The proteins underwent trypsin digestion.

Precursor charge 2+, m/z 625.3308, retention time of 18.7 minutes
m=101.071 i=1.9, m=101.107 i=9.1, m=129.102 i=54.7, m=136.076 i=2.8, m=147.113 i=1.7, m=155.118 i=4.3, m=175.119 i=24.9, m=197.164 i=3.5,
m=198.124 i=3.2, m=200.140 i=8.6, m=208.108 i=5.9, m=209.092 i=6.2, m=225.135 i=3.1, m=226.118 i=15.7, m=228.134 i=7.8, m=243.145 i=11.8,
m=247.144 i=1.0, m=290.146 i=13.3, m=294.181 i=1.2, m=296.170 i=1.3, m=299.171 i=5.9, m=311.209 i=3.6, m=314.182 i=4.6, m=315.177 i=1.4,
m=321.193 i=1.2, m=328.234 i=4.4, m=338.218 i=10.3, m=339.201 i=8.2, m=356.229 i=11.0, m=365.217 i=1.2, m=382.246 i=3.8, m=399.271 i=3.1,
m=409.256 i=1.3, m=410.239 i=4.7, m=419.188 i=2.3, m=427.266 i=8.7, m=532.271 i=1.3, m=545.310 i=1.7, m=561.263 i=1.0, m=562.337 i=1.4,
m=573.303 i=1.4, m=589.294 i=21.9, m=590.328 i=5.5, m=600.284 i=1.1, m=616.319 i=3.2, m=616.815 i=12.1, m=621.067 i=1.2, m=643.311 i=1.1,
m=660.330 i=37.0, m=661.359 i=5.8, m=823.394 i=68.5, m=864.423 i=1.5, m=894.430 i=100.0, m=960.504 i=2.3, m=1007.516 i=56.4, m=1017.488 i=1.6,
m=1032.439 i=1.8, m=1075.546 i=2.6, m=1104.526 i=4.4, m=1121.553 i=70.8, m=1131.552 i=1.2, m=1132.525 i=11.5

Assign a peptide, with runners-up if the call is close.
  KNIAYAGLEDR: high, 99%

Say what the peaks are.
175.119  y1
290.146  y2
419.188  y3
532.271  y4
589.294  y5
660.330  y6
823.394  y7
894.430  y8
1007.516  y9
1121.553  y10
243.145  b2
356.229  b3
427.266  b4
590.328  b5
1075.546  b10
1104.526  y10-NH3
225.135  b2-H2O
226.118  b2-NH3
338.218  b3-H2O
339.201  b3-NH3
409.256  b4-H2O
410.239  b4-NH3
573.303  b5-NH3
101.107  a1
328.234  a3
399.271  a4
562.337  a5
616.319  precursor-H2O++
616.815  precursor-NH3++
200.140  int NI-CO
228.134  int NI
299.171  int NIA
136.076  immonium Y